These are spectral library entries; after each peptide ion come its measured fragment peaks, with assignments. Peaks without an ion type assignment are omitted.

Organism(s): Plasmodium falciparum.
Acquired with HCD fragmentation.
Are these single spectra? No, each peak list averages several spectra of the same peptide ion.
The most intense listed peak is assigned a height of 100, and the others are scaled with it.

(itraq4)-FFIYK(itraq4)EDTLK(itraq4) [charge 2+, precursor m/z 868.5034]
136.076 24 immonium Y
145.108 54 intact tag
264.183 13 a_1
291.216 100 y_1
292.179 42 b_1
402.248 7 internal-K(itraq4)E
404.299 23 y_2
439.248 58 b_2
505.348 63 y_3
524.335 15 a_3
552.333 47 b_3
592.842 16 y_7^2
616.338 10 b_7^2
620.375 20 y_4
649.384 16 y_8^2
680.339 9 internal-YK(itraq4)ED
687.401 8 a_4
715.398 13 b_4
722.924 12 y_9^2
723.415 9 y_9^2 iso1
731.411 7 y_5-H2O
749.419 34 y_5
859.509 19 p-H2O^2
860.009 22 p-H2O^2 iso1
987.595 18 b_5
1021.616 32 y_6
1116.638 12 b_6
1184.680 44 y_7
1231.663 25 b_7
1297.759 14 y_8
1444.825 13 y_9
1445.839 15 y_9 iso1
Est. probability: 99%

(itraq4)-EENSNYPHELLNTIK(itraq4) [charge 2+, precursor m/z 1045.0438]
110.072 12 immonium H
136.076 9 immonium Y
145.109 23 intact tag
235.120 18 internal-PH
246.158 17 a_1
274.152 25 b_1
291.216 100 y_1
364.162 12 internal-PHE
403.196 20 b_2
404.301 28 y_2
477.247 12 internal-PHEL
505.348 21 y_3
517.239 25 b_3
558.248 8 b_8^2
576.278 9 a_4
586.261 14 b_4-H2O
590.332 9 internal-PHELL
604.272 20 b_4
619.391 36 y_4
622.770 18 b_9^2
679.314 11 b_10^2
690.316 11 a_5
700.304 21 b_5-H2O
701.289 12 b_5-NH3
704.375 9 internal-PHELLN
718.315 84 b_5
732.476 23 y_5
845.560 23 y_6
853.384 29 a_6
863.369 7 b_6-H2O
864.356 10 b_6-NH3
881.378 60 b_6
974.606 17 y_7
1036.040 7 p-H2O^2
1036.537 19 p-NH3^2
1111.665 13 y_8
1115.489 9 b_8
1190.706 7 y_9-H2O
1191.696 9 y_9-NH3
1208.716 51 y_9
1244.531 12 b_9
1371.783 6 y_10
Est. probability: 99%

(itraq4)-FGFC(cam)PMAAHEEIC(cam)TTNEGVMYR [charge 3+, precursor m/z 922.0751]
110.071 78 immonium H
136.076 16 immonium Y
145.109 26 intact tag
175.119 27 y_1
181.108 10 internal-AH-CO
209.103 13 internal-AH
267.109 19 internal-HE
300.137 10 internal-PMA
338.183 17 y_2
452.197 6 y_3-NH3
467.189 9 internal-AHEE
468.273 37 a_3
469.222 22 y_3
496.271 33 b_3
509.236 8 internal-HEEI
582.266 48 b_9^2
625.313 66 y_5
628.303 25 a_4
646.788 87 b_10^2
656.299 83 b_4
711.309 100 b_11^2
754.352 23 y_6
767.854 21 b_12^2
856.398 12 a_6
868.396 20 y_7
869.878 14 y_14^2
884.392 39 b_6
916.407 15 p-NH3^3
927.436 8 a_7
955.429 44 b_7
969.445 33 y_8
1026.466 77 b_8
1054.964 8 y_18^2
1070.495 32 y_9
1230.526 35 y_10
Est. probability: 99%

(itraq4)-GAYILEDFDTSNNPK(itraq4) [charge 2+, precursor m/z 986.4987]
136.076 4 immonium Y
145.109 8 intact tag
174.134 3 a_1
202.130 8 b_1
212.104 1 internal-NP
215.140 2 internal-LE-CO
217.082 1 internal-DT
229.094 1 internal-NN
235.109 2 internal-AY
243.135 2 internal-LE
245.173 9 a_2
263.103 1 internal-DF
273.168 26 b_2
291.215 21 y_1
358.161 2 internal-LED
370.258 3 y_2-H2O
388.268 94 y_2
408.237 45 a_3
436.232 100 b_3
484.302 2 y_3-H2O
485.283 3 y_3-NH3
502.311 9 y_3
521.321 18 a_4
549.316 51 b_4
599.329 2 y_4-NH3
616.354 6 y_4
634.406 2 a_5
662.400 14 b_5
686.364 4 y_5-NH3
703.388 5 y_5
787.410 3 y_6-NH3
791.444 9 b_6
804.435 11 y_6
902.439 2 y_7-NH3
906.471 12 b_7
919.462 5 y_7
977.992 4 p-NH3^2
1049.500 2 y_8-NH3
1053.540 2 b_8
1066.530 6 y_8
1164.533 2 y_9-NH3
1168.564 4 b_9
1181.557 5 y_9
1292.589 1 y_10-H2O
1293.577 2 y_10-NH3
1310.601 4 y_10
1406.663 2 y_11-NH3
1423.686 5 y_11
Est. probability: 99%